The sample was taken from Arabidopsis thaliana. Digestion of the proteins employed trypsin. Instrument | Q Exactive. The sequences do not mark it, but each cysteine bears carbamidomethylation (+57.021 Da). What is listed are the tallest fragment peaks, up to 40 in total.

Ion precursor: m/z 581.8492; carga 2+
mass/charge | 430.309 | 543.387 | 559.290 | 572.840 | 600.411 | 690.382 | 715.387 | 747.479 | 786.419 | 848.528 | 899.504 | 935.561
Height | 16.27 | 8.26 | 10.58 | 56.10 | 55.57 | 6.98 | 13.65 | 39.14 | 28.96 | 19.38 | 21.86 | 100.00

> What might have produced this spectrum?
QVSTFGLALVK, probability 99%

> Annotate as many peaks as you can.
[(430.309, "y(4)"), (543.387, "y(5)"), (572.840, "prec-H2O 2+"), (600.411, "y(6)"), (715.387, "b(7)-H2O"), (747.479, "y(7)"), (786.419, "b(8)-H2O"), (848.528, "y(8)"), (899.504, "b(9)-H2O"), (935.561, "y(9)")]

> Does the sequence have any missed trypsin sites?
No.

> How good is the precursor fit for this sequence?
Theory gives m/z 581.8452; the error is then +7.0 ppm.

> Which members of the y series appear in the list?
y4, y5, y6, y7, y8 and y9.

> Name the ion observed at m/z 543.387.
m/z 543.387 is due to y(5), that is, the last 5 residues (LALVK), charge 1+.